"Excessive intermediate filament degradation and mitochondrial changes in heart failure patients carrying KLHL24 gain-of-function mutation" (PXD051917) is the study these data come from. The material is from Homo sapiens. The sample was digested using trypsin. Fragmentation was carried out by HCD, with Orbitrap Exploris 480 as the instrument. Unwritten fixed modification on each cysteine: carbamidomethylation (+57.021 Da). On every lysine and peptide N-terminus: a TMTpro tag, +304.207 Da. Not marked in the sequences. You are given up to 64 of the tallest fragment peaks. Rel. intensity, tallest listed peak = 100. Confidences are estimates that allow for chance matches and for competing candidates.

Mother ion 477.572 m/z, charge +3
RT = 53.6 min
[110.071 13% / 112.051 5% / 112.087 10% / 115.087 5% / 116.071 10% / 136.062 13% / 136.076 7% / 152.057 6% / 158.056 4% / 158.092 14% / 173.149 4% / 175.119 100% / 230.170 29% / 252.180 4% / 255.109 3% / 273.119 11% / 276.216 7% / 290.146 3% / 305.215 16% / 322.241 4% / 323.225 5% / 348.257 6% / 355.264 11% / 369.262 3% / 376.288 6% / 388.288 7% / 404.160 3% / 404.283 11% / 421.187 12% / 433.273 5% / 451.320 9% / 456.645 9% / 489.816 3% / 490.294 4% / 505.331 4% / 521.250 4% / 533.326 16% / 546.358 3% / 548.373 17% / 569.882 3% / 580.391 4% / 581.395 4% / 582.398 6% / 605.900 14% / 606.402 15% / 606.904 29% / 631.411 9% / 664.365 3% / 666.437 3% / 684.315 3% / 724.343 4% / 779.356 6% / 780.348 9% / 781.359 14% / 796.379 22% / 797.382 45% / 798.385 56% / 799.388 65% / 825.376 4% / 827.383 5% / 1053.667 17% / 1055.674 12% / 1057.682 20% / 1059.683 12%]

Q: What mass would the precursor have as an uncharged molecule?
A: M = (m/z − 1.00728) × 3 = 1429.694 Da.

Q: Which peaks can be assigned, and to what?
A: 175.119 y1 +R; 521.250 y4 +MNT; 684.315 y5 +Y; 433.273 b1 +Q; 490.294 b2 +G; 158.092 y1-NH3; 112.087 immonium R-NH3; 136.076 immonium Y; 305.215 tag ion

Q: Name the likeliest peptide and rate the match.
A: QGEQYMNTR
How sure: 0.95

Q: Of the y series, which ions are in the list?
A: y1, y4 and y5.

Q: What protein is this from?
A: Inositol polyphosphate-5-phosphatase A (INPP5A, Q14642), residues 335 to 343.

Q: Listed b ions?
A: b1 and b2.

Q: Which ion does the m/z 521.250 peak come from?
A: The peak at m/z 521.250 is assigned to y4, which represents the last 4 residues (MNTR), charge 1+.